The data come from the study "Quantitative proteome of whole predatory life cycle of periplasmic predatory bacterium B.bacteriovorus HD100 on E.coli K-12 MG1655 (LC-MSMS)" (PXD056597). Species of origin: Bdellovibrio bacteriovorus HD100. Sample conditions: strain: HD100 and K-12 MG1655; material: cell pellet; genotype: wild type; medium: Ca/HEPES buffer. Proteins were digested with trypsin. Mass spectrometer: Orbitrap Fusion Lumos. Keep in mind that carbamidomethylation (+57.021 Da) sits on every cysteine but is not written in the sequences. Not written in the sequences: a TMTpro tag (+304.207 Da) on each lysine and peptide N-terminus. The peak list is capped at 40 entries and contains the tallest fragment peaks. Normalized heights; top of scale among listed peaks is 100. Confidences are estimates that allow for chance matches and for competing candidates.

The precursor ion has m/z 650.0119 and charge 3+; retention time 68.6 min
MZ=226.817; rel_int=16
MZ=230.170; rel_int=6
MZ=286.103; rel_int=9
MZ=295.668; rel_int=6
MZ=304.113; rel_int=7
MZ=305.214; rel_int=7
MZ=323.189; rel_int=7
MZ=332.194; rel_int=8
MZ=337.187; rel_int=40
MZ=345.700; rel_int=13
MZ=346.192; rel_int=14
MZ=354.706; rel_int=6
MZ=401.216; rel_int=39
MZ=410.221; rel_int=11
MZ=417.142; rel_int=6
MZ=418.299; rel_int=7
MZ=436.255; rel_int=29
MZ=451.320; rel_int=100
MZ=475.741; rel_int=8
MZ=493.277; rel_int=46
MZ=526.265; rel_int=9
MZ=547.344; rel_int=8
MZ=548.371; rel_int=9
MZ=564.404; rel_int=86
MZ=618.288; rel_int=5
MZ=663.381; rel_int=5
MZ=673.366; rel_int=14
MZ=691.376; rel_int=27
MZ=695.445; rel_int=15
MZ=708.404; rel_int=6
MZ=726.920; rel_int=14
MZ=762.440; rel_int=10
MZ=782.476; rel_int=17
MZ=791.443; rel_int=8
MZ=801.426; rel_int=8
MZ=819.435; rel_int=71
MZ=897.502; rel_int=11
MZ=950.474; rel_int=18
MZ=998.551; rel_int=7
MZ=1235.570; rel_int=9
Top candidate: MGPTQMTDSMIK
Probability correct: 0.99
Also possible: none found
Molecular formula: C70[13C]14H144N16[15N]4O25S3; Calculated monoisotopic mass: 1947.0125 Da; Cleavages seen: 10 of 11; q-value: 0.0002; Residues the ladder does not order: P3-T4
Fragment annotation: 451.320: y1+, 564.404: y2+, 819.435: b5+, 493.277: b2+, 436.255: b1+, 691.376: b4+, 950.474: b6+, 782.476: y4+, 695.445: y3+, 673.366: b4-H2O+, 897.502: y5+, 1235.570: b9-H2O+, 286.103: int. TDS-H2O, 801.426: b5-H2O+, 791.443: a5+, 305.214: intact tag, 304.113: int. TDS, 998.551: y6+, 663.381: a4+